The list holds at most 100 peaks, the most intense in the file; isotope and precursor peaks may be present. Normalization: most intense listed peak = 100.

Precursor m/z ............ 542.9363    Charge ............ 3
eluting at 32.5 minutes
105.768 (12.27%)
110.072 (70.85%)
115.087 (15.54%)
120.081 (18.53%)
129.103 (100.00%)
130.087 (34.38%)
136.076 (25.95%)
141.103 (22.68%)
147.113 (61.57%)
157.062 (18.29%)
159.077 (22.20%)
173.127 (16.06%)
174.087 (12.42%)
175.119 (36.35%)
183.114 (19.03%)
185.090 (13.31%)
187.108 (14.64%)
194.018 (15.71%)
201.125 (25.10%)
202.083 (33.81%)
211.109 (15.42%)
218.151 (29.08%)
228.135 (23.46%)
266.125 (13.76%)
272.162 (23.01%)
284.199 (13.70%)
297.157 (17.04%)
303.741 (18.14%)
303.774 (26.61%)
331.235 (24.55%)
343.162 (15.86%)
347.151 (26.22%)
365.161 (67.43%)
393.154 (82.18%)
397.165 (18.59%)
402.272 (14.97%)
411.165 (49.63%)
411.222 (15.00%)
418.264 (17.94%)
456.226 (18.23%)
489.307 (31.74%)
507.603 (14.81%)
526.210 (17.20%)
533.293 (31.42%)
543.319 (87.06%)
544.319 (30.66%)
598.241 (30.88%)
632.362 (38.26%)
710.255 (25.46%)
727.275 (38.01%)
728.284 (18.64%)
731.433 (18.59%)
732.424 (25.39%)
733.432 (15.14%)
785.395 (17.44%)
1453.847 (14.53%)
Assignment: SNMGHAEPASGVSALAK - 0.99
Mods: none
Calculated mass: 1625.7832 Da
Mass error: +2.4 ppm
Intensity explained: 38%
Cleavages seen: 8 of 16
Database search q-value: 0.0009
Source protein: Fatty acid synthase (FASN2, M9PB21)
Measured neutral mass: 1625.787 Da
Peak annotations: 110.072 imm H, 129.103 y1-18, 130.087 y1-17, 147.113 y1, 174.087 a2, 201.125 y2-17, 202.083 b2, 218.151 y2, 266.125 internal-GHA, 272.162 internal-SAL, 331.235 y3, 397.165 internal-MGHA, 402.272 y4, 489.307 y5, 598.241 b6, 710.255 b7-17, 732.424 y8, 733.432 y8 13C

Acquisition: Material from Drosophila melanogaster was analysed. Recorded for this sample: extract: affinity pull-down. Protease used: trypsin. Fragmentation: HCD; instrument: Q Exactive.